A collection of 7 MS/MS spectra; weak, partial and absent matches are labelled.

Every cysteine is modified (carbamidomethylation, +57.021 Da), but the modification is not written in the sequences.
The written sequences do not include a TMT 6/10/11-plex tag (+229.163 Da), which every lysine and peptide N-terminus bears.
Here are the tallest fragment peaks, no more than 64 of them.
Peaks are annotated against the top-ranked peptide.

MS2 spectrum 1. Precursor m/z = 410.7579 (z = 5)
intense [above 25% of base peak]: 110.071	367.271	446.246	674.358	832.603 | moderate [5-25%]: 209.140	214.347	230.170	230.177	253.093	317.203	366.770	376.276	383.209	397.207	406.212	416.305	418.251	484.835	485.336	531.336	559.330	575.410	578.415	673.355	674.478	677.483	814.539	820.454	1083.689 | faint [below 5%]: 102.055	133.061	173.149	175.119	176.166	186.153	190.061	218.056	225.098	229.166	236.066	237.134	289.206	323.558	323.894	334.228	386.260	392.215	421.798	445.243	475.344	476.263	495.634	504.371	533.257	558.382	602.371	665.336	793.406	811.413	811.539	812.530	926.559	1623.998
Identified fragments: none
Top hit: no peptide assigned

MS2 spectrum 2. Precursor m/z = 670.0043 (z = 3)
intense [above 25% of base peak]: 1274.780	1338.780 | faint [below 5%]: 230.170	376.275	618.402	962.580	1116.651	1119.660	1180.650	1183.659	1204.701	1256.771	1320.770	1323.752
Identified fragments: none
Top hit: unknown

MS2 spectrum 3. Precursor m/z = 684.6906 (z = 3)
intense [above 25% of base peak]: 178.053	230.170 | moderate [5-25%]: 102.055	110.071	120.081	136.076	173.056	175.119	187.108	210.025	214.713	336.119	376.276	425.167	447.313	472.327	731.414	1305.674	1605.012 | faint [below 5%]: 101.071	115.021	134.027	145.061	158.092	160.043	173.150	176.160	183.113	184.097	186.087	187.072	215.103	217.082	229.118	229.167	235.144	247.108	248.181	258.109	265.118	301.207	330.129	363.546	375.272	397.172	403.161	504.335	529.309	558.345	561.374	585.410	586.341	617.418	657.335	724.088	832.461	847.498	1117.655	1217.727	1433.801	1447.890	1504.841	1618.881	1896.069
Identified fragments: none
Top hit: no confident match

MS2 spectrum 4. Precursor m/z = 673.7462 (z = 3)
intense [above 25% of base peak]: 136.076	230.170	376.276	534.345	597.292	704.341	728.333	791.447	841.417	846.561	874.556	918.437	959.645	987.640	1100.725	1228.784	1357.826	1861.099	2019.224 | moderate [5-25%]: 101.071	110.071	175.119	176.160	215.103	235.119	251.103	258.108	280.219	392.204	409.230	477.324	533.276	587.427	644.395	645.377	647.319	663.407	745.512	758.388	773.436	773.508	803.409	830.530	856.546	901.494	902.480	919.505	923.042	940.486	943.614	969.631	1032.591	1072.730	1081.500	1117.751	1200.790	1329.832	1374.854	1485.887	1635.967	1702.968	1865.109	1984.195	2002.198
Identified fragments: none
Top hit: not identified

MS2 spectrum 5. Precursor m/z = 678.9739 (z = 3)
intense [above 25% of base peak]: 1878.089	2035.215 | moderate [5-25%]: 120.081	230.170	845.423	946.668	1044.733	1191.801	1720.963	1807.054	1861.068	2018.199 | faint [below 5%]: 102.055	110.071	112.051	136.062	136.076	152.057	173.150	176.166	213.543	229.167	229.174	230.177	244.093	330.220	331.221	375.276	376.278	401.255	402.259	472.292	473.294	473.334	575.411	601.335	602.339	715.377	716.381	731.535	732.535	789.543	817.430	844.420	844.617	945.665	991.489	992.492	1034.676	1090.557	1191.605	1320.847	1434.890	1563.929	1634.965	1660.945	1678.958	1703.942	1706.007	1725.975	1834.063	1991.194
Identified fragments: none
Top hit: unknown

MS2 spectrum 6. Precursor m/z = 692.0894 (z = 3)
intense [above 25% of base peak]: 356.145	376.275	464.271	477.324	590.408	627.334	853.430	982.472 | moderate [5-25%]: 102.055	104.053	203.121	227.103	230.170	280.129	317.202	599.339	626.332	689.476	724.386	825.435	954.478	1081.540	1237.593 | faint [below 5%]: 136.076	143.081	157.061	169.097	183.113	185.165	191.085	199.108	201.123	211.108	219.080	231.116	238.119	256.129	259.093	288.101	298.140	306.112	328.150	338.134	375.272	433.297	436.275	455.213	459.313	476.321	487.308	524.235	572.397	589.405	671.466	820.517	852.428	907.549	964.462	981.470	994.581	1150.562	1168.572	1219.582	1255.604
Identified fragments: none
Top hit: not identified

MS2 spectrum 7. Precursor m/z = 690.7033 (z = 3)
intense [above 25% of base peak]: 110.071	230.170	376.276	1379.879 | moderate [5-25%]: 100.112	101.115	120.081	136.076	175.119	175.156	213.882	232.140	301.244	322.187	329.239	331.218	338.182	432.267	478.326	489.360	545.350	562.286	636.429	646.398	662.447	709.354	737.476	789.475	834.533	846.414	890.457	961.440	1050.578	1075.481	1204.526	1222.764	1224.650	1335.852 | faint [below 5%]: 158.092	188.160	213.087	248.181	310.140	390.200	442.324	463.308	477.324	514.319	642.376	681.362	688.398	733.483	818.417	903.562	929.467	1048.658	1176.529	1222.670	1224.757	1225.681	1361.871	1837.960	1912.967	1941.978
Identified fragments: none
Top hit: no confident match

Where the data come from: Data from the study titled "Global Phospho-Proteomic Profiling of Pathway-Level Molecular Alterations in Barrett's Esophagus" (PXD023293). Sampled organism(s): Homo sapiens. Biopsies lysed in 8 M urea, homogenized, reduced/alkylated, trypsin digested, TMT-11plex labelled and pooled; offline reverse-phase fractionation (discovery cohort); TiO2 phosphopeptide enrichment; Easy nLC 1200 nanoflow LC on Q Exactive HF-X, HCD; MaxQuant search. The sample was digested using trypsin. The mass spectrometer was Q Exactive HF-X. Charge deconvolution was applied to those fragments whose charge was readable.